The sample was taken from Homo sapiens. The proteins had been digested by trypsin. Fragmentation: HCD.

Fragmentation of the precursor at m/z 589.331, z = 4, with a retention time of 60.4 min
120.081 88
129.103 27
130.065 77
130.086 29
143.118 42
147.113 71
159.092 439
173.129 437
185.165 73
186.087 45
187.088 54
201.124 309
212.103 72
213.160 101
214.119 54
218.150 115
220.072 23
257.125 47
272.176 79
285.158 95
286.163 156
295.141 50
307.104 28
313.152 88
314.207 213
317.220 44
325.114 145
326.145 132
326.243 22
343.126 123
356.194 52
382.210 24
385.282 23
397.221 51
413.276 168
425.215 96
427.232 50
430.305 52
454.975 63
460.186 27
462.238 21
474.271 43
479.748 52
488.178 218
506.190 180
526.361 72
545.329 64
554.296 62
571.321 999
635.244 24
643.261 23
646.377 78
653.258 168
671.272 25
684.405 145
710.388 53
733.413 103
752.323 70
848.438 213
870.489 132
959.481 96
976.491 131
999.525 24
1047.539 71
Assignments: 129.103 -> y1-H2O; 130.086 -> y1-NH3; 147.113 -> y1; 173.129 -> a2; 201.124 -> b2; 218.150 -> y2; 257.125 -> int. NAA; 285.158 -> int. AVN; 295.141 -> int. PNT-H2O; 313.152 -> int. PNT; 314.207 -> b3; 317.220 -> y3; 326.243 -> int. LLV; 356.194 -> int. AVNA; 385.282 -> a4; 413.276 -> b4; 430.305 -> y4; 479.748 -> y9-H2O^2; 526.361 -> b5; 545.329 -> y5; 646.377 -> y6; 733.413 -> y7; 848.438 -> y8; 976.491 -> y9; 1047.539 -> y10
First choice: SLLVIPNTLAVNAAQDSTDLVAK isolated at M+1
Probability: 90%
Next best: none found
Share of listed intensity explained: 38%; Protein match: T-complex protein 1 subunit alpha (TCP1, P17987); Location: 444-466; Taxon: Homo sapiens; Order not fixed by the main ion series: S1-L2, P6-A13